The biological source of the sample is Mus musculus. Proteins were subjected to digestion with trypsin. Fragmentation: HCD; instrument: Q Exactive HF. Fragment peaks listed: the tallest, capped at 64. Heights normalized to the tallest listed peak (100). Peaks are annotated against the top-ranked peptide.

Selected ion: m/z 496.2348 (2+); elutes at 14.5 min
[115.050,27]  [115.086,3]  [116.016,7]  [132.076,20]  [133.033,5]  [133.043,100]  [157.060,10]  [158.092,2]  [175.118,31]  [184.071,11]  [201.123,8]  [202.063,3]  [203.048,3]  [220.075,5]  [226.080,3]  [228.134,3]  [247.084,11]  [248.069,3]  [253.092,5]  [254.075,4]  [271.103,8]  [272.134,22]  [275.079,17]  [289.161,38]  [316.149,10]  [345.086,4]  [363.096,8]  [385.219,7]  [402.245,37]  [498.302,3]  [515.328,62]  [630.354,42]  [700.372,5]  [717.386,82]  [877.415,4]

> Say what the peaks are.
| m/z | ion |
|---|---|
| 175.12 | y1+ +R |
| 289.16 | y2+ +N |
| 402.25 | y3+ +L |
| 515.33 | y4+ +L |
| 630.35 | y5+ +D |
| 717.39 | y6+ +S |
| 877.42 | y7+ +C(cam) |
| 115.05 | b2+ +GG |
| 275.08 | b3+ +C(cam) |
| 158.09 | y1-NH3+ |
| 272.13 | y2-NH3+ |
| 385.22 | y3-NH3+ |
| 498.30 | y4-NH3+ |
| 247.08 | a3+ |
| 220.08 | internal-C(cam)S-CO |
| 228.13 | internal-LN |
| 248.07 | internal-C(cam)S |
| 316.15 | internal-SDL |
| 345.09 | internal-C(cam)SD-H2O |
| 363.10 | internal-C(cam)SD |
| 133.04 | immonium C(cam) |

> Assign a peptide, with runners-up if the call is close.
- GGC(cam)SDLLNR (high)